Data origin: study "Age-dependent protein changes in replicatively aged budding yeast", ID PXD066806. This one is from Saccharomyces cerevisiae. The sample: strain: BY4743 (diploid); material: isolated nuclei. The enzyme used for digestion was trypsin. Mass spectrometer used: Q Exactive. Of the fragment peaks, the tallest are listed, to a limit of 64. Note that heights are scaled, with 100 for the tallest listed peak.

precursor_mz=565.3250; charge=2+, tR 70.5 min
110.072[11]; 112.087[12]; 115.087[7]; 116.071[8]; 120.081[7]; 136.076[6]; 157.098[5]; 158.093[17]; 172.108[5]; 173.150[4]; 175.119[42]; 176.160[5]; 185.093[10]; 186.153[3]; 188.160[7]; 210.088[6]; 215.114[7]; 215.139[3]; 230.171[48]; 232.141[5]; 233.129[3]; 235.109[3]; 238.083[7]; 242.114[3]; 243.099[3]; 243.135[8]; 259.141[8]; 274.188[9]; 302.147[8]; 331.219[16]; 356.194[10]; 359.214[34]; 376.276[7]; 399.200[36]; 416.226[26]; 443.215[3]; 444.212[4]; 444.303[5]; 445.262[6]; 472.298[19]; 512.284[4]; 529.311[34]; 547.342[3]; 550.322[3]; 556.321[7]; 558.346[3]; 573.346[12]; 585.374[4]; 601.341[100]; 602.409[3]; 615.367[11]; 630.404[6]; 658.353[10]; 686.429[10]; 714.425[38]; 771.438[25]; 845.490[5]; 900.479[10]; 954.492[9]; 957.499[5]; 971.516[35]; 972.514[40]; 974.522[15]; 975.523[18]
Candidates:
1. [TMT6plex]-EIEIPSGR | near certain
PTMs: a TMT 6/10/11-plex tag on the N-terminus
Chemical formula: C46[13C]4H85N12[15N]O16
Monoisotopic mass: 1128.6342 Da
Error: +1.1 ppm
Matched intensity: 64%
Bonds covered: 6 of 7
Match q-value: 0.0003
Order not fixed by the main ion series: P5-S6
Explained peaks:
* 175.119 = y1
* 232.141 = y2
* 416.226 = y4
* 529.311 = y5
* 658.353 = y6
* 771.438 = y7
* 359.214 = b1
* 472.298 = b2
* 601.341 = b3
* 714.425 = b4
* 158.093 = y1-NH3
* 215.114 = y2-NH3
* 302.147 = y3-NH3
* 399.200 = y4-NH3
* 512.284 = y5-NH3
* 331.219 = a1
* 444.303 = a2
* 573.346 = a3
* 686.429 = a4
* 556.321 = precursor-H2O++
* 157.098 = internal PS-CO
* 185.093 = internal PS
* 215.139 = internal IE-CO
* 242.114 = internal PSG
* 243.135 = internal IE
* 112.087 = imm(R-NH3)
* 230.171 = whole tag